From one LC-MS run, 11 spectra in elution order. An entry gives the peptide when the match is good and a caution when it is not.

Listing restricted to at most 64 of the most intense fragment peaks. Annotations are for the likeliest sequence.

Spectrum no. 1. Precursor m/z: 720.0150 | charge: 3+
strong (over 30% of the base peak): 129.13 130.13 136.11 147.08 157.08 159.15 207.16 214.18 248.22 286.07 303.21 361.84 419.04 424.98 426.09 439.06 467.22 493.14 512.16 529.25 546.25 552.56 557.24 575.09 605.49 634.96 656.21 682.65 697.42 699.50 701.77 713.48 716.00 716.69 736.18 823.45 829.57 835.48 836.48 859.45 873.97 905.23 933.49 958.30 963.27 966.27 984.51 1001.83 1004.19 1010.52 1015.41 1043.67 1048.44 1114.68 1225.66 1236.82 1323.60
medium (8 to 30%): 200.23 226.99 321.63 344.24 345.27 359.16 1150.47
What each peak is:
y1	147.08
y2	303.21
y8	933.49
y9	1048.44
y12	1323.60
b7	835.48
y9-H2O+++	344.24
Y immonium	136.11
Call: TRLYDSVSSTDGEDSLERK
Reliability: 0.80
Other possibilities: none of these, probability 0.20

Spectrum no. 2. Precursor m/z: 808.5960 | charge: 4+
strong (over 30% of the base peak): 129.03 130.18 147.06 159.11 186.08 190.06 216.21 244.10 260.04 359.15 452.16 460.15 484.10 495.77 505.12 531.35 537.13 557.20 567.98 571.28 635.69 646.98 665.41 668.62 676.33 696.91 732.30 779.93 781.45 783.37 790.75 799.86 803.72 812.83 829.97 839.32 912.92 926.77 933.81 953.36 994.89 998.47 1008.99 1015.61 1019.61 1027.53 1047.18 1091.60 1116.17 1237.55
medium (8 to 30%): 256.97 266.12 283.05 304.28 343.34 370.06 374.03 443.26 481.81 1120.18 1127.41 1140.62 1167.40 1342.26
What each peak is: nothing assigned
Call: no reliable match

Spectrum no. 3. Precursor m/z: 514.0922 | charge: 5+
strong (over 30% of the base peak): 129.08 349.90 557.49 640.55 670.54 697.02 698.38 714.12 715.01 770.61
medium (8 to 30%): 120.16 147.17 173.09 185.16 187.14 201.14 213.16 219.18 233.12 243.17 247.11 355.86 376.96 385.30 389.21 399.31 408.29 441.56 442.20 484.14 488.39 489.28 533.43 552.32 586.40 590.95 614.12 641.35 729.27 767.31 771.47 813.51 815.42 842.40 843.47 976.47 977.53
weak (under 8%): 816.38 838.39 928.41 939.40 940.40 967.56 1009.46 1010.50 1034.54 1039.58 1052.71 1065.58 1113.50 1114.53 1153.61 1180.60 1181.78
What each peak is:
y3	399.31
y9	1113.50
y9++	557.49
y11++	670.54
y12++	714.12
y13++	770.61
y18++	1039.58
b8	815.42
b9	928.41
b16++	813.51
y21-H2O++	1180.60
b10-H2O	1009.46
y10++ or b12++	614.12
b8 M+1	816.38
Call: MGMAVLVLIVLSILATEAWRSHR
Reliability: 0.90
Modifications: none | Calculated monoisotopic mass: 2565.4287 Da | Order taken from the database: M1-V5, L6-L8, A15-T16, E17-R20, S21-R23

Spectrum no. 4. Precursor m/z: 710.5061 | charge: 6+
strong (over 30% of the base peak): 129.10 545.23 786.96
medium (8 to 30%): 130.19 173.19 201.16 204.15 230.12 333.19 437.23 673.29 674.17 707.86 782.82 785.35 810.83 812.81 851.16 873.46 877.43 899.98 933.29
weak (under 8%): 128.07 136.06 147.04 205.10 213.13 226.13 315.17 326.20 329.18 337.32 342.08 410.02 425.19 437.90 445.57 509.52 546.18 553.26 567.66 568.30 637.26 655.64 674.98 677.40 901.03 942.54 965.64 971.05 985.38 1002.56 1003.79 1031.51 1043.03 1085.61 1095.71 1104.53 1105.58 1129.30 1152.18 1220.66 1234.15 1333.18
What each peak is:
y1	147.04
y2	204.15
y3	333.19
y5	545.23
y6	673.29
y6++	337.32
y8	873.46
y8++	437.23
y9	1002.56
y14++	782.82
y20++	1095.71
y21+++	785.35
y22++	1220.66
b2	201.16
b3	329.18
b22+++	810.83
y1-H2O	129.10
y3-H2O	315.17
b6-NH3	637.26
a2	173.19
y15++ or y23-H2O+++	851.16
Y immonium	136.06
y5 M+1	546.18
Call: VTKPDLVHQEAVDKEESYESSGEHESLTMESLKPDEGK
Reliability: 0.99
Modifications: none | Calculated monoisotopic mass: 4256.9907 Da | Organism: Mus musculus | Order taken from the database: V1-T2, P4-E16, E19-G22, E23-H24, E25-M29, S31-L32, P34-D35

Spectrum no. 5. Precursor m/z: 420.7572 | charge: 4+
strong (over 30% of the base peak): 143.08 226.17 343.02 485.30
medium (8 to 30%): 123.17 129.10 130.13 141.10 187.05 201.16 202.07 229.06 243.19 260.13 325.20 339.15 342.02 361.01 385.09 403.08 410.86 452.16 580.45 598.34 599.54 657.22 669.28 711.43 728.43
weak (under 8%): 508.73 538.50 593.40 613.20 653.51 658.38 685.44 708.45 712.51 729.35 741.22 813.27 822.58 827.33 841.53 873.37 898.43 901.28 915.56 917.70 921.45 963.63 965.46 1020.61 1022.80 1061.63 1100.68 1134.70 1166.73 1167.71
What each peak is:
y2	260.13
y4	485.30
y5	598.34
y6	711.43
y10	1166.73
b2	187.05
b6	613.20
b7	728.43
b8	841.53
y1-H2O	129.10
y5-H2O	580.45
y7-NH3	822.58
y4++ or y2-NH3	243.19
y5 M+1	599.54
y6 M+1	712.51
b7 M+1	729.35
Call: ADQKAVDLQILPKIK
Reliability: 0.99
Modifications: none | Calculated monoisotopic mass: 1678.9982 Da | Organism: Mus musculus | Order taken from the database: A1-D2, Q3-A5, P12-K13, I14-K15

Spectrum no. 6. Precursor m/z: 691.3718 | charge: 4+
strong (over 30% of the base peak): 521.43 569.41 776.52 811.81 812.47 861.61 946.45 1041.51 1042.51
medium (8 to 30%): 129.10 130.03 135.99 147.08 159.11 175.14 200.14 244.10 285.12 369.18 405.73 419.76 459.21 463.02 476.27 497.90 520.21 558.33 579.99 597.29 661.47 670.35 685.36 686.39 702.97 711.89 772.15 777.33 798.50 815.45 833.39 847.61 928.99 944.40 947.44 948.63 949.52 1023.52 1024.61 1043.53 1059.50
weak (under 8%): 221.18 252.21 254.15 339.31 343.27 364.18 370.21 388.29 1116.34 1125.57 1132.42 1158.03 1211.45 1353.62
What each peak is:
y1	147.08
y2	244.10
y4	388.29
y7	685.36
y7++	343.27
y8	772.15
y10	944.40
y11	1041.51
y11++	521.43
y13	1211.45
b2	254.15
b3	369.18
b7++	419.76
b10++	569.41
b12++	661.47
b13++	711.89
b14++	776.52
b15++	811.81
b16++	861.61
y11-H2O	1023.52
y13-H2O++	597.29
b8-H2O	949.52
b13-H2O++	702.97
a1 or y1-H2O	129.10
y11 M+1	1042.51
Call: RPDLLRSEGIPSTEAVPTASPLSGSPK
Reliability: 0.99
Modifications: none | Calculated monoisotopic mass: 2761.4610 Da | Organism: Mus musculus | Order taken from the database: R1-P2, L4-S7, E8-I10, P11-S12, T18-A19, P21-S23, G24-S25

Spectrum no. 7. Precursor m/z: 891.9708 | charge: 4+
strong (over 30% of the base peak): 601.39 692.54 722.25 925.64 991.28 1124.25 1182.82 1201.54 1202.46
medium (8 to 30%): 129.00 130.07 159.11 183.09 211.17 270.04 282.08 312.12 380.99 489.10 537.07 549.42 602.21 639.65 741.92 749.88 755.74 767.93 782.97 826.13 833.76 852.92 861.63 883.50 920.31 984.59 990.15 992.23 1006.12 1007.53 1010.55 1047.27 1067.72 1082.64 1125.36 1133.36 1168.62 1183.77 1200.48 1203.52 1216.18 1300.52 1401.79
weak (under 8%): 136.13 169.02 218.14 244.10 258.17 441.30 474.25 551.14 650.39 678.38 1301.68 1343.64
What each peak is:
y2	218.14
y5	489.10
y9	920.31
y10	991.28
y12	1201.54
y12++	601.39
y13	1300.52
y14	1401.79
b8	883.50
b9	984.59
b13++	692.54
b16++	826.13
b17++	861.63
b18++	925.64
b19++	990.15
b20++	1047.27
b21+++	722.25
b22++	1133.36
b22+++	755.74
b23++	1182.82
y1-H2O	129.00
b3-H2O	282.08
b5-H2O	551.14
b22-H2O++	1124.25
b21++ or y22-H2O++	1082.64
y10 M+1	992.23
y12 M+1	1202.46
y13 M+1	1301.68
Call: IADRLRGTTSAQLPGLAQENATVPIASSQEEAAAK
Reliability: 0.90
Modifications: none | Calculated monoisotopic mass: 3563.8544 Da | Organism: Mus musculus | Order taken from the database: I1-T8, S10-L13, P14-L16, P24-I25, S27-E30, E31-A33, A34-K35

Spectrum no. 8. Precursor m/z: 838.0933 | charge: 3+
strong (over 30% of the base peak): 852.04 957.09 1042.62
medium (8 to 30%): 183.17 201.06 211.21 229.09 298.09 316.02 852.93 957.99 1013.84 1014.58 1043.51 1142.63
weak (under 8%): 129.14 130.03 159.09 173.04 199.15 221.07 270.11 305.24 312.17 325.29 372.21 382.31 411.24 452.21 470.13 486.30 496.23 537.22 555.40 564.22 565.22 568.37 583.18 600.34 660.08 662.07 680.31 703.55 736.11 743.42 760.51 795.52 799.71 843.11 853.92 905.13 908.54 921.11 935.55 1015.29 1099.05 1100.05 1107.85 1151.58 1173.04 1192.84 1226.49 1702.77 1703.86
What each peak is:
y3	305.24
y6	564.22
y10	935.55
y15++	703.55
y18	1702.77
y18++	852.04
y19++	908.54
y20++	957.09
y21++	1013.84
y22++	1042.62
y23++	1099.05
y24++	1142.63
b2	229.09
b3	316.02
b5	486.30
b6	600.34
y1-H2O	129.14
b3-H2O	298.09
b4-H2O	411.24
b6-NH3	583.18
b7-NH3	680.31
a2 or y2-NH3	201.06
y18 M+1	1703.86
Call: DLSIGNPIPTVVSGARGNAESGDSAK
Reliability: 0.90
Modifications: none | Calculated monoisotopic mass: 2511.2565 Da | Organism: Mus musculus | Order taken from the database: D1-L2, P9-V11, V12-R16, G17-E20, S21-D23, S24-K26

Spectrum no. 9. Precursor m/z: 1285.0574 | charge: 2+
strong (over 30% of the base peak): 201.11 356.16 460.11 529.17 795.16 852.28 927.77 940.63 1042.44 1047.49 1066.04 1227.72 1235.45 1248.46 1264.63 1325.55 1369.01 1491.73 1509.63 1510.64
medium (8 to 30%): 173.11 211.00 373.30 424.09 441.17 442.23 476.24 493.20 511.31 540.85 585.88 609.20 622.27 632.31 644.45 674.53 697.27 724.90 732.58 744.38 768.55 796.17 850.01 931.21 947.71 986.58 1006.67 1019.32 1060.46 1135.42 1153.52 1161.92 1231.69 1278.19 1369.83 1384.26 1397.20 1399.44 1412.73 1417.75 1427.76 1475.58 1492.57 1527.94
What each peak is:
y11	1325.55
y12	1412.73
y13	1509.63
b2	201.11
b4	373.30
b5	460.11
b11	1060.46
b6-H2O	529.17
b11-H2O	1042.44
a2	173.11
a7	632.31
y13 M+1	1510.64
Call: SLGDSSLATDLPSAKDDFEEDNNE
Reliability: 0.90
Modifications: none | Calculated monoisotopic mass: 2568.0987 Da | Organism: Mus musculus | Order taken from the database: S1-L2, G3-D4, S6-L11, A14-E24

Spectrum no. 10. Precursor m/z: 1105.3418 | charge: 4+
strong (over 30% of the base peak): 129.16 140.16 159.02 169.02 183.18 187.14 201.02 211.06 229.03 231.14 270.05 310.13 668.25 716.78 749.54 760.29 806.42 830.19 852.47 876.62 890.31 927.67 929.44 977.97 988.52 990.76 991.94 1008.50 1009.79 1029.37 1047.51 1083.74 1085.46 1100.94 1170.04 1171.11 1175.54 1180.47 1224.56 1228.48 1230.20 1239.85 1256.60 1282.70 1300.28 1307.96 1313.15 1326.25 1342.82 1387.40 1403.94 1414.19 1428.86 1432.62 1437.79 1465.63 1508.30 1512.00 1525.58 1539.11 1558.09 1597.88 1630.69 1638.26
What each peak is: nothing assigned
Call: no peptide assigned

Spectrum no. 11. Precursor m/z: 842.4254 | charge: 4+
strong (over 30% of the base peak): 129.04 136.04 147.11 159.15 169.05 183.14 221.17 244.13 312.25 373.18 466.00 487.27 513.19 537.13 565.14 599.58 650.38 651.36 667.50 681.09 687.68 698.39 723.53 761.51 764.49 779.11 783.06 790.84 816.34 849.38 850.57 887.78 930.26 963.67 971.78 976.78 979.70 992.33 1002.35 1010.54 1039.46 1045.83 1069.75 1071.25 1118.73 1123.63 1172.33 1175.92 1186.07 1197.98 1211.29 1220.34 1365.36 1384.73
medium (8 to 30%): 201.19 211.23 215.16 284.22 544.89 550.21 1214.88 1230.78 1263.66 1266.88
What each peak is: nothing assigned
Call: unidentified

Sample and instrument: Source species: Mus musculus. The sample: strain: Swiss; material: brain synaptic membrane fraction; time: postnatal day 15; extract: co-immunoprecipitation, on-bead tryptic digest. Proteins were subjected to digestion with trypsin. Tandem mass spectra were obtained on Orbitrap Fusion by means of HCD fragmentation. The fragment scans are low resolution (about ±0.5 m/z).